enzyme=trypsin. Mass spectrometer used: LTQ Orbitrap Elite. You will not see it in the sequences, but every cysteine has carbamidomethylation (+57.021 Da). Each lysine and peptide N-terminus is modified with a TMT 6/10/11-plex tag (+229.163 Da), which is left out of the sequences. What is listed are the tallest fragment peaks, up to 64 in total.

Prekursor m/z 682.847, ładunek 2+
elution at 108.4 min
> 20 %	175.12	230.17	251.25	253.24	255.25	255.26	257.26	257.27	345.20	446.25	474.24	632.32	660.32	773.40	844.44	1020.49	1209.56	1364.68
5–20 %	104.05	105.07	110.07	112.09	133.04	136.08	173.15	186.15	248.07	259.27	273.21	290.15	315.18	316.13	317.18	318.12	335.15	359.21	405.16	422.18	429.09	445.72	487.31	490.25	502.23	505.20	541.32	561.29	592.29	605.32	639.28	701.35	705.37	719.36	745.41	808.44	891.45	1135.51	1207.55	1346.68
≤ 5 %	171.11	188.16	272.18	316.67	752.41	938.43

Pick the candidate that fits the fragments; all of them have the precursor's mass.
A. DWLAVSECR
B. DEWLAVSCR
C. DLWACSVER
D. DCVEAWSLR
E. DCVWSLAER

B; DEWLAVSCR. Matched b and y ions by option: 4 for A, 12 for B, 3 for C, 3 for D and 3 for E.

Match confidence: 0.99
Assignments: b3 (660.32); prec (1364.68); b5 (844.44); b4 (773.40); whole tag (230.17); b2 (474.24); y1 (175.12); y8 (1020.49); a3 (632.32); b1 (345.20); a2 (446.25); y7 (891.45); y2-17 (318.12); y3-17 (405.16); y6 (705.37); y5 (592.29); y3 (422.18); a4 (745.41); imm C(cam) (133.04); y2 (335.15); imm R-17 (112.09)
Likely interfering peptide: EMAASM[+15.9949]MIGELHPDDR/3 at m/z 683.32, with y2 (290.15); b2 (490.25); y4 (502.23); b3 (561.29); y5 (639.28); b5 (719.36); y8 (938.43)